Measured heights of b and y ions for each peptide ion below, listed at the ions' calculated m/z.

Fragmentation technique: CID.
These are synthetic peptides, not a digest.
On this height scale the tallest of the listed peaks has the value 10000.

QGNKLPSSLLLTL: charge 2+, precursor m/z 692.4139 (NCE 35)
1) 233.150[1262] y2
2) 300.130[270] b3
3) 319.685[7] b6^2
4) 346.234[845] y3
5) 363.201[28] b7^2
6) 406.717[67] b8^2
7) 428.225[2194] b4
8) 459.318[595] y4
9) 463.259[498] b9^2
10) 519.801[4001] b10^2
11) 541.309[5811] b5
12) 572.402[856] y5
13) 576.343[6069] b11^2
14) 599.874[913] y11^2
15) 626.867[9277] b12^2
16) 628.385[1235] y12^2
17) 638.362[504] b6
18) 659.434[753] y6
19) 725.394[473] b7
20) 746.466[260] y7
21) 812.426[934] b8
22) 843.519[10000] y8
23) 925.510[1621] b9
24) 956.603[886] y9
25) 1038.594[2686] b10
26) 1084.698[272] y10
27) 1151.678[2151] b11
28) 1198.741[204] y11
29) 1252.726[155] b12
30) 1255.762[86] y12

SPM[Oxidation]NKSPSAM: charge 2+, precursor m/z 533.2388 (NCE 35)
1) 150.058[168] y1
2) 185.092[1332] b2
3) 221.095[2208] y2
4) 308.127[398] y3
5) 331.152[225] b6^2
6) 332.127[373] b3
7) 367.679[564] y7^2
8) 379.679[125] b7^2
9) 405.180[7251] y4
10) 423.195[1489] b8^2
11) 441.196[10000] y8^2
12) 446.170[1298] b4
13) 458.713[8315] b9^2
14) 489.723[9653] y9^2
15) 492.212[9458] y5
16) 574.265[3577] b5
17) 620.307[1663] y6
18) 661.297[5420] b6
19) 734.350[3325] y7
20) 758.350[617] b7
21) 845.382[2844] b8
22) 881.386[3005] y8
23) 916.419[3584] b9
24) 978.438[22] y9

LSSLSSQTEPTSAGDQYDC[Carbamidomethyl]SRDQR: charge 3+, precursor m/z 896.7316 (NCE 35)
1) 288.155[104] b3
2) 303.178[518] y2
3) 331.172[90] y5^2
4) 401.239[207] b4
5) 411.188[217] y6^2
6) 418.204[25] y3
7) 488.271[170] b5
8) 550.233[556] y8^2
9) 574.306[106] y4
10) 575.304[124] b6
11) 614.262[450] y9^2
12) 661.338[81] y5
13) 700.286[818] y11^2
14) 703.362[428] b7
15) 735.805[461] y12^2
16) 779.321[387] y13^2
17) 804.410[446] b8
18) 821.368[687] y6
19) 878.371[10000] y15^2
20) 936.395[77] y7
21) 942.892[3379] y16^2
22) 993.416[5698] y17^2
23) 1030.505[28] b10
24) 1099.458[38] y8
25) 1100.962[6084] y19^2
26) 1131.553[110] b11
27) 1135.995[858] b21^2
28) 1144.478[6367] y20^2
29) 1193.509[900] b22^2
30) 1201.020[1100] y21^2
31) 1218.585[121] b12
32) 1227.517[236] y9
33) 1244.536[984] y22^2
34) 1257.538[61] b23^2
35) 1288.052[132] y23^2
36) 1289.622[121] b13
37) 1342.544[15] y10
38) 1346.643[15] b14
39) 1399.566[16] y11
40) 1461.670[97] b15
41) 1470.603[49] y12
42) 1589.729[43] b16
43) 1867.819[10] b18
44) 1985.825[30] y17

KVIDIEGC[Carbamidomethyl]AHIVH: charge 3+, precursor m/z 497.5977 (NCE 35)
1) 156.077[1027] y1
2) 171.131[6] b3^2
3) 228.171[252] b2
4) 253.148[423] y4^2
5) 255.145[407] y2
6) 285.186[32] b5^2
7) 288.666[240] y5^2
8) 341.255[280] b3
9) 349.708[28] b6^2
10) 368.229[776] y3
11) 368.682[776] y6^2
12) 378.219[106] b7^2
13) 397.192[2235] y7^2
14) 456.282[735] b4
15) 458.234[69] b8^2
16) 461.714[856] y8^2
17) 493.752[4] b9^2
18) 505.288[601] y4
19) 518.256[1829] y9^2
20) 562.282[768] b10^2
21) 569.366[491] b5
22) 576.325[3904] y5
23) 618.824[641] b11^2
24) 632.311[10000] y11^2
25) 668.358[1752] b12^2
26) 681.845[8237] y12^2
27) 698.408[496] b6
28) 736.356[299] y6
29) 755.430[193] b7
30) 793.377[1434] y7
31) 915.460[91] b8
32) 922.420[612] y8
33) 986.498[163] b9
34) 1035.504[155] y9
35) 1123.556[20] b10
36) 1150.531[249] y10
37) 1236.641[2] b11

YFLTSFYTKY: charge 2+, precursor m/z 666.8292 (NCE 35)
1) 310.176[1464] y2
2) 311.139[6606] b2
3) 361.181[83] y5^2
4) 404.697[66] y6^2
5) 411.224[1208] y3
6) 424.223[1823] b3
7) 455.221[178] y7^2
8) 511.763[603] y8^2
9) 525.271[1857] b4
10) 574.287[2781] y4
11) 576.292[5273] b9^2
12) 585.297[850] y9^2
13) 612.303[951] b5
14) 721.356[2236] y5
15) 759.371[1555] b6
16) 808.388[4211] y6
17) 909.435[7402] y7
18) 922.435[1149] b7
19) 1022.519[10000] y8
20) 1023.482[6626] b8
21) 1151.577[6118] b9
22) 1169.588[697] y9

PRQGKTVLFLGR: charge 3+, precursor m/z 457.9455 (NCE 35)
1) 127.584[1] b2^2
2) 173.116[1030] y3^2
3) 175.119[293] y1
4) 191.614[6] b3^2
5) 220.124[31] b4^2
6) 232.140[793] y2
7) 246.650[68] y4^2
8) 254.161[912] b2
9) 303.192[215] y5^2
10) 345.224[2710] y3
11) 352.726[193] y6^2
12) 382.220[803] b3
13) 403.250[160] y7^2
14) 439.241[861] b4
15) 440.772[3564] b8^2
16) 467.298[29] y8^2
17) 492.293[9795] y4
18) 559.838[229] y10^2
19) 567.336[7476] b5
20) 570.848[1044] b10^2
21) 599.359[208] b11^2
22) 605.377[10000] y5
23) 637.888[74] y11^2
24) 668.384[545] b6
25) 704.445[2246] y6
26) 767.452[341] b7
27) 805.493[880] y7
28) 880.536[71] b8
29) 933.588[2] y8
30) 990.609[2] y9
31) 1027.605[10] b9
32) 1140.689[1] b10